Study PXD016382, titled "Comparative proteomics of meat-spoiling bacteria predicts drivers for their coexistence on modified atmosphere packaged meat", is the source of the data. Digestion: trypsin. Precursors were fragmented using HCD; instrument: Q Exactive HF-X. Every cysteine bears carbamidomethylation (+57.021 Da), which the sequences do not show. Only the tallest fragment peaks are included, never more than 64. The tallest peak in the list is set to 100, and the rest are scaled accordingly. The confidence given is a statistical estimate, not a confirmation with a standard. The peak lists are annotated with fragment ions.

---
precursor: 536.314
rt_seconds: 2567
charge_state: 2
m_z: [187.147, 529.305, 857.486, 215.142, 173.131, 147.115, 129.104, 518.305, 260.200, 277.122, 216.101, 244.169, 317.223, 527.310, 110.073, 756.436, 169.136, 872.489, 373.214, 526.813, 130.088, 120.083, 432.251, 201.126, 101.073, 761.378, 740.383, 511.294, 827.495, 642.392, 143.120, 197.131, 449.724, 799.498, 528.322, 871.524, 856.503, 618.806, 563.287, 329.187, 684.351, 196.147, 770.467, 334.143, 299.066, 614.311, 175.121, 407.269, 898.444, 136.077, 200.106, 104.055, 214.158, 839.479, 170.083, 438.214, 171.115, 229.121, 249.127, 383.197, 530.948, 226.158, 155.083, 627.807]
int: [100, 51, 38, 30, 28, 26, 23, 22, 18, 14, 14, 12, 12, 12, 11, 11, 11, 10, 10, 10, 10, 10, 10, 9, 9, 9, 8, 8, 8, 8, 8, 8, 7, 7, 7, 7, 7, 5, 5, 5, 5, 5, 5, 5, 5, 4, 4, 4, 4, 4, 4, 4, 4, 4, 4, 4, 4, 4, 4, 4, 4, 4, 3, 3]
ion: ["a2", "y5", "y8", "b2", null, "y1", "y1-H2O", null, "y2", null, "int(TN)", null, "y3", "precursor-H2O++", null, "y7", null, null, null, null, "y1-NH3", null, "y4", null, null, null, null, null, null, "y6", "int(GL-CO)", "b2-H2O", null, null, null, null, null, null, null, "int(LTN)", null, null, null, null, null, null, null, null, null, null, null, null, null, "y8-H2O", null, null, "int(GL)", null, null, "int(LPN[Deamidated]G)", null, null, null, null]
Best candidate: TLTNLPN[Deamidated]GLK (confidence 99%)
Molecular formula: C47H82N12O16 | Share of listed intensity explained: 55% | Cleavages seen: 8 of 9 | Source protein: asparagine synthase (glutamine-hydrolyzing) (asnB, A0AAW8RFJ6) | Species: Carnobacterium divergens | Precursor neutral mass: 1070.613 Da